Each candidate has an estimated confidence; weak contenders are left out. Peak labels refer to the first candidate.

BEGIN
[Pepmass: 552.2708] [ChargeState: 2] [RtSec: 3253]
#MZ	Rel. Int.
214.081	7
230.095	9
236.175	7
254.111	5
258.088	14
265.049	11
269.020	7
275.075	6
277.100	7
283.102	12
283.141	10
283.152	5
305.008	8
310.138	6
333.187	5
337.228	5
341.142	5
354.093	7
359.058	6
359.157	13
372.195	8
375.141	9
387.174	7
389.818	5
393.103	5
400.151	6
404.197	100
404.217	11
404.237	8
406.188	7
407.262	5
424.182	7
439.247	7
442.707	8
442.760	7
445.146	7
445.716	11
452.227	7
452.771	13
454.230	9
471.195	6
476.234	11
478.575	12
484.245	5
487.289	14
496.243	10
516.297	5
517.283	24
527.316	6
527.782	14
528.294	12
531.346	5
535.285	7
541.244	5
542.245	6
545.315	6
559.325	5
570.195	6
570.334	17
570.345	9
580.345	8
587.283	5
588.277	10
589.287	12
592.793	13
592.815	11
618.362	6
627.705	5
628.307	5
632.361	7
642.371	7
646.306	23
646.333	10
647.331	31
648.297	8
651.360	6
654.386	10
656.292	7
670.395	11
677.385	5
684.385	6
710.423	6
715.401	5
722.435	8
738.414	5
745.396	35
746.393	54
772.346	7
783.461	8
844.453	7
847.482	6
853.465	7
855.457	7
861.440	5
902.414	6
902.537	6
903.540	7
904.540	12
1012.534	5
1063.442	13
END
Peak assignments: 404.197 [y3], 517.283 [y4], 646.333 [y5], 745.396 [y6], 844.453 [y7], 359.157 [b4], 387.174 [y3-NH3], 628.307 [y5-H2O], 341.142 [b4-H2O]
Proposed sequence: DGSVVEIPC[Carbamidomethyl]K
Certainty: 0.99
Modified residues: carbamidomethylation on C9
Elemental formula: C46H78N12O17S
Explained intensity: 20%
Bonds covered: 5 of 9
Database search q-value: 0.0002
Organism: Schizosaccharomyces pombe

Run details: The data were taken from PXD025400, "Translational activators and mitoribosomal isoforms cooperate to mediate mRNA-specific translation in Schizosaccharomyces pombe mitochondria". Taxon: Schizosaccharomyces pombe 927. The study identifies translational activators (Cbp7, Cbp8) and partners controlling Cytb and Cox1 synthesis in fission yeast mitochondria. cMyc-tagged Cbp7, Mrh5 and Ppr4 were immunoprecipitated from mitochondrial extracts, with an untagged wild type as control, and co-purifying proteins were identified by LC-MS/MS. Sample conditions: material: mitochondria; extract: anti-cMyc immunoprecipitate. Proteins were digested with trypsin. Run on timsTOF Pro.